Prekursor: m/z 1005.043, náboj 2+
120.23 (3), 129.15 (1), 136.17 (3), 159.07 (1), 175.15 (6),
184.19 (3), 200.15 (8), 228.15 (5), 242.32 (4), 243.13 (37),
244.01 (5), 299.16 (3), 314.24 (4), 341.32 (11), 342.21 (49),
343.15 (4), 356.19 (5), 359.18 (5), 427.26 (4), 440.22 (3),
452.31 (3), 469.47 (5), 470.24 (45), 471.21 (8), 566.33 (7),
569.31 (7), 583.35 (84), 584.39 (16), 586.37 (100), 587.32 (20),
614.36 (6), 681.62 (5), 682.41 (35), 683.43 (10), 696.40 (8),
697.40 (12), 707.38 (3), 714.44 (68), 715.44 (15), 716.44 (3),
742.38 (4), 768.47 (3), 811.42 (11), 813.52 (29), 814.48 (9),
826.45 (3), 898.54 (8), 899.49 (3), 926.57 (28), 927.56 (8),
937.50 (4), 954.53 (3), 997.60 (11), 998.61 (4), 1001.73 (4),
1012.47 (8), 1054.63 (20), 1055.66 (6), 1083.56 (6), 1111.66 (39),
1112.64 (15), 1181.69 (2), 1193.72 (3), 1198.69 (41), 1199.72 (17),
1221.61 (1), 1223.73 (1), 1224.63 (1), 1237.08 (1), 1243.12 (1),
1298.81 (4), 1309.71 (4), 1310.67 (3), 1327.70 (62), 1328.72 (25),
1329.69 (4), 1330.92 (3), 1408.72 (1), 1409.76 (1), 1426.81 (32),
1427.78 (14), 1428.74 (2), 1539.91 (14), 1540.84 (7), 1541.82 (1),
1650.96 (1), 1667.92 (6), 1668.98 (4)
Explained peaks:
ion	m/z
b5	583.35
y7	714.44
y12	1327.70
b6	682.41
y13	1426.81
y12 isotope	1328.72
b5 isotope	584.39
y7 isotope	715.44
y13 isotope	1427.78
y7-NH3	697.40
y8-H2O	811.42
b6 isotope	683.43
a2	200.15
y7-H2O	696.40
b5-NH3	566.33
b3	356.19
b4	469.47
b2	228.15
y12-H2O	1309.71
b4-NH3	452.31
b15++	826.45
y1-H2O	129.15
y13-NH3	1409.76
Possible peptides:
1) QVKLNVIRNDDIADGNPK (confidence 35%)
Neutral mass: 2008.071 Da

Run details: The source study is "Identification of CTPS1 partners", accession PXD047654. The biological material was derived from Homo sapiens. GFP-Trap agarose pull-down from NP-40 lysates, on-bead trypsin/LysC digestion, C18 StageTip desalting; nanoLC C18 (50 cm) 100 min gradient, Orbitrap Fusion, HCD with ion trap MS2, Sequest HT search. Sample details: strain: HEK293T; material: cells; extract: GFP-Trap immunoprecipitate, on-bead tryptic digest. For digestion, trypsin was used. How were the spectra acquired? On Orbitrap Fusion, using HCD. Low-resolution MS/MS; allow 0.5 m/z on fragment masses.